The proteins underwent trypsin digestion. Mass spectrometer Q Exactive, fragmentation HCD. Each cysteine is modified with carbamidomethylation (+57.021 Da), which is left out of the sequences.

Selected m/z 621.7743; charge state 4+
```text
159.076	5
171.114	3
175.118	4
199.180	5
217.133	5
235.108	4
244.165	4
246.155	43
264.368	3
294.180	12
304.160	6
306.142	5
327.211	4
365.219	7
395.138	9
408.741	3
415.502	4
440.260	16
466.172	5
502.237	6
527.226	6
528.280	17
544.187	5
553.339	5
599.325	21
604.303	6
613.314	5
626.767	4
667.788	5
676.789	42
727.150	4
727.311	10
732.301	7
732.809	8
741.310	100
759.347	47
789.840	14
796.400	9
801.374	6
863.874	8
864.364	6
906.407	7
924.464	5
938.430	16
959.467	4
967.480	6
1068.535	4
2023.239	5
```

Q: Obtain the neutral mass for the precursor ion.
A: 2483.068 Da, found by subtracting 1.00728 from the m/z and multiplying the difference by 4.

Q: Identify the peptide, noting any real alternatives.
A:
- TGEEEVRHPSDDEPFCAYAFK [0.99]

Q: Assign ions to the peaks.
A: 159.08: b2+, 235.11: int(AY), 294.18: y2+, 306.14: int(AYA), 365.22: y3+, 395.14: int(CAY), 466.17: int(CAYA), 502.24: y8++, 528.28: y4+, 544.19: int(PSDDE), 599.33: y5+, 667.79: b12-H2O++, 676.79: b12++, 732.30: b13-H2O++, 732.81: b13-NH3++, 741.31: b13++, 759.35: y6+, 789.84: b14++, 801.37: b7+, 906.41: y7+, 938.43: b8+

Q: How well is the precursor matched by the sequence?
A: By calculation the m/z is 621.7748, which means an error of -0.7 ppm.